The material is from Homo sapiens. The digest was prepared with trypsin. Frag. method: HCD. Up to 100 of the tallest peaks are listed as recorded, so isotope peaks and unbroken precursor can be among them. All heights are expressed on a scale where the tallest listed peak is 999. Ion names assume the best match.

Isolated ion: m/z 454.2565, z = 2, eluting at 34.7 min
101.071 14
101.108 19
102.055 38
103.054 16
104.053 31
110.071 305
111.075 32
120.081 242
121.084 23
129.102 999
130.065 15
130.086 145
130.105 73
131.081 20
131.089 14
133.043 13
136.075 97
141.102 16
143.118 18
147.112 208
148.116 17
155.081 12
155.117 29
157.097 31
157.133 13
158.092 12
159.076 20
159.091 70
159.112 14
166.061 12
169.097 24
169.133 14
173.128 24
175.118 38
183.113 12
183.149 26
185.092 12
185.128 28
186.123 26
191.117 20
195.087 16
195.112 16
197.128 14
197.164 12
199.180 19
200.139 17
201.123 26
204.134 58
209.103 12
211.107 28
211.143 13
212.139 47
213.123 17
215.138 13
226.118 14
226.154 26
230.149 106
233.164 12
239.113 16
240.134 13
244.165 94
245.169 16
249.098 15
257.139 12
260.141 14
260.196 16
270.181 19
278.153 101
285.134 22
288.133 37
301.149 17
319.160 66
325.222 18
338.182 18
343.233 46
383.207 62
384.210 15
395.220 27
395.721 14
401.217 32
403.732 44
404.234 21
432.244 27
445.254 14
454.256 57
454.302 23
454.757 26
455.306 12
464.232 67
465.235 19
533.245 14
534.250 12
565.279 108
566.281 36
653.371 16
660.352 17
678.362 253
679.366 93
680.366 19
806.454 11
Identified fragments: y1 = 147.112, y2 = 278.153, y3 = 464.232, y4 = 565.279, y5 = 678.362, y6 = 806.454, y6++ = 403.732, b2 = 230.149, b3 = 343.233, y1-H2O = 129.102, y1-NH3 = 130.086, y2-H2O = 260.141, y5-H2O = 660.352, y6-NH3++ = 395.220, b2-H2O = 212.139, b2-NH3 = 213.123, b3-H2O = 325.222, p-H2O++ = 445.254, p++ = 454.256, int. ITW-H2O = 383.207, int. ITW = 401.217, K immonium = 101.108, M immonium = 104.053, W immonium = 159.091, y1-H2O iso1 = 130.105, y1-NH3 iso1 = 131.089, y1 iso1 = 148.116, int. ITW-H2O iso1 = 384.210, y6-NH3++ iso1 = 395.721, y6++ iso1 = 404.234, p++ iso1 = 454.757, y3 iso1 = 465.235, y4 iso1 = 566.281, y5 iso1 = 679.366, y5 iso2 = 680.366
Likeliest peptide: TKITWMK
Estimated probability: 99%
Mods: none | Formula: C42H70N10O10S | Cleavages seen: 6 of 6 | From protein: Gamma-adducin (ADD3, Q9UEY8) | Location: 464-470 | Order taken from the database: none